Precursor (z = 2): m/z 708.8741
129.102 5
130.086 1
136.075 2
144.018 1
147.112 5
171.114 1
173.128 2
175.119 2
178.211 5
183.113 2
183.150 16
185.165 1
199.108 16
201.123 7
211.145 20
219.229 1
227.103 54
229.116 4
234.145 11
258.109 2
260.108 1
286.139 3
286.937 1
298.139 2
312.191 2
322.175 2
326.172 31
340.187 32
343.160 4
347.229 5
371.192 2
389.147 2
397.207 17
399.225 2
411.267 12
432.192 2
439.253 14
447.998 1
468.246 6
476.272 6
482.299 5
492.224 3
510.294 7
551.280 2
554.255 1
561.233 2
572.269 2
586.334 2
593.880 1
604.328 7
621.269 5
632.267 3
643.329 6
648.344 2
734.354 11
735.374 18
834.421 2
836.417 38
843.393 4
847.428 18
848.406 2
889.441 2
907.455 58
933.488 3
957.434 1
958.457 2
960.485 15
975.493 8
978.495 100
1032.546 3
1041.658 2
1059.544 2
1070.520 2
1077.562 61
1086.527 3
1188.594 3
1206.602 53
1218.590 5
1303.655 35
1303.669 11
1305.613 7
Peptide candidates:
1) LPEVAATMQELSK (99%)
Formula: C61H105N15O21S | Monoisotopic mass: 1415.7330 Da | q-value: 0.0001 | Species: Trichoplusia ni
Matched peaks: 147.11 y1+, 234.15 y2+, 347.23 y3+, 476.27 y4+, 604.33 y5+, 735.37 y6+, 836.42 y7+, 907.46 y8+, 978.50 y9+, 1077.56 y10+, 1206.60 y11+, 1303.66 y12+, 211.15 b2+, 340.19 b3+, 439.25 b4+, 510.29 b5+, 1070.52 b10+, 129.10 y1-H2O+, 130.09 y1-NH3+, 889.44 y8-H2O+, 960.49 y9-H2O+, 1059.54 y10-H2O+, 1188.59 y11-H2O+, 643.33 y12-H2O++, 322.18 b3-H2O+, 183.15 a2+, 312.19 a3+, 482.30 a5+, 171.11 internal VA, 173.13 internal LS-CO, 183.11 internal LS-H2O, 199.11 internal PE-CO, 201.12 internal LS, 227.10 internal PE, 229.12 internal EV, 258.11 internal QE, 260.11 internal MQ, 326.17 internal PEV, 371.19 internal QEL, 389.15 internal MQE, 397.21 internal PEVA, 432.19 internal ATMQ, 468.25 internal PEVAA

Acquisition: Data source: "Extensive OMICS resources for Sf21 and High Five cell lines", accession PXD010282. The study's record names Spodoptera frugiperda and Trichoplusia ni. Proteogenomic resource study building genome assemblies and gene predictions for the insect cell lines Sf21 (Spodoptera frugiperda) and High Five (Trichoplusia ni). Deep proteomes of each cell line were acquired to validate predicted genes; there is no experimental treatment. The sample: strain: High Five; material: cells; extract: tryptic peptides, high pH reversed-phase prefractionated; method: MaxQuant Andromeda peak list, HCD FTMS. The protease used was trypsin. Note that fragments of known charge are reported as if singly charged.